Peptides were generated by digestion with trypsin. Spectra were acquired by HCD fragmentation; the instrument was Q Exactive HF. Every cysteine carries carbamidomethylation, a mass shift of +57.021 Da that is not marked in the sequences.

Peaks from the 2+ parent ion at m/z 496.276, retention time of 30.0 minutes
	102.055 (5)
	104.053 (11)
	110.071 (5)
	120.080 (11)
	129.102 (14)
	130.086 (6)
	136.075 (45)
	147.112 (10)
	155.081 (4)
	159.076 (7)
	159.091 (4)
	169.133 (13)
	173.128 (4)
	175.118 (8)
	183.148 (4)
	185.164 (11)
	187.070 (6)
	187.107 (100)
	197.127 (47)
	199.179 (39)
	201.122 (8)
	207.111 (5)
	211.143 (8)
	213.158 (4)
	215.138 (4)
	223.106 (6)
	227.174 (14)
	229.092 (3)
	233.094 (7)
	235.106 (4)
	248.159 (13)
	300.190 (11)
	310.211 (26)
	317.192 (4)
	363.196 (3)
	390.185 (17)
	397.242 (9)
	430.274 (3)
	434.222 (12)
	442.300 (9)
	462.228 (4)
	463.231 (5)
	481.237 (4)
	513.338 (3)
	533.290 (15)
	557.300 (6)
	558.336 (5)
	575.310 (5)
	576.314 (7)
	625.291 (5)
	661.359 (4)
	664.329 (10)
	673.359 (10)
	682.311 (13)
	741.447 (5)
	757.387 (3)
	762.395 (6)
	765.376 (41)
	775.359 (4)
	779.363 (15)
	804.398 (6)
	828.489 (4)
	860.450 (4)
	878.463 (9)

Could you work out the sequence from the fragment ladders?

The precursor at m/z 496.276 with charge 2+ has a neutral mass of 990.537 Da.

y series read C-terminus first; origin at water plus a proton (19.018):
y1 147.112: +128.094 = K
y2 248.159: +101.047 = T
y? 434.222: +186.063 = tentatively W, or A + D, or E + G, order unknown
y? 533.290: +99.068 = V
y? 664.329: +131.039 = M
y? 765.376: +101.047 = T
y? 878.463: +113.087 = L/I
Final y -> MH+: 113.08 = L/I

Putting the steps together: LLTMV<gap 186.063>TK. This is not a full sequence. L stands for leucine or isoleucine, which have the same mass.

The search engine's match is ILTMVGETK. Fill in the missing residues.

The gap of 186.063 is GE, calculated 186.064.
The peptide's calculated mass is 990.542 Da.

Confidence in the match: 0.99
Ion assignments:
ion	m/z
Imm-E	102.06
Imm-M	104.05
y1-H2O	129.10
y1-NH3	130.09
y1	147.11
a2	199.18
b2	227.17
y2	248.16
b3-H2O	310.21
y4	434.22
y5	533.29
y6	664.33
y7	765.38
y8-H2O	860.45
y8	878.46